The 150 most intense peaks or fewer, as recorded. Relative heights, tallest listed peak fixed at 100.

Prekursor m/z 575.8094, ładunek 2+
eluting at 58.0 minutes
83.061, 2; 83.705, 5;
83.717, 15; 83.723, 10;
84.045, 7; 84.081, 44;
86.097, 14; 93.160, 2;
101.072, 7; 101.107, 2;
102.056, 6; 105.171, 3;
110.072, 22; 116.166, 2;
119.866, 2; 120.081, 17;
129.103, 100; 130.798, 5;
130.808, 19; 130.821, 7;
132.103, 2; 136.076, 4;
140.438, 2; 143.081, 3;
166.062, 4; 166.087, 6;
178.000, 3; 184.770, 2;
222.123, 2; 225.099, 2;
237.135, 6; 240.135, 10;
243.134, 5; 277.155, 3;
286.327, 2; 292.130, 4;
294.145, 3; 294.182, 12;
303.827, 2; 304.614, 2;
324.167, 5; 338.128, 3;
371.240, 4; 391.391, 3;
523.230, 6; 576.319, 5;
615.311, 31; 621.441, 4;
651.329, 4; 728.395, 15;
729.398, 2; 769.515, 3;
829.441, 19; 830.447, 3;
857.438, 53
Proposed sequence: LTREDLEKF, probability 99%
Molecular formula: C51H83N13O17; Precursor mass error: +1.1 ppm; Intensity explained: 45%; Bonds covered: 5 of 8; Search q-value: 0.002; Order taken from the database: L1-R3, E4-D5
Interpreted peaks: b_7 (857.438), K-NH3 immonium (84.081), b_5 (615.311), a_7 (829.441), F immonium (120.081), b_6 (728.395), L/I immonium (86.097), y_2 (294.182), E-H2O immonium (84.045), y_1 (166.087), E immonium (102.056), b_3 (371.240), y_2-NH3 (277.155), a_7 13C (830.447), K immonium (101.107), b_6 13C (729.398)

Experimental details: The sample was prepared from Homo sapiens. Conditions of this sample: material: leukemic blasts; clinical group: acute myeloid leukemia; extract: MHC class I peptides. Sample preparation did not include digestion with a protease. Instrument used: Q Exactive HF.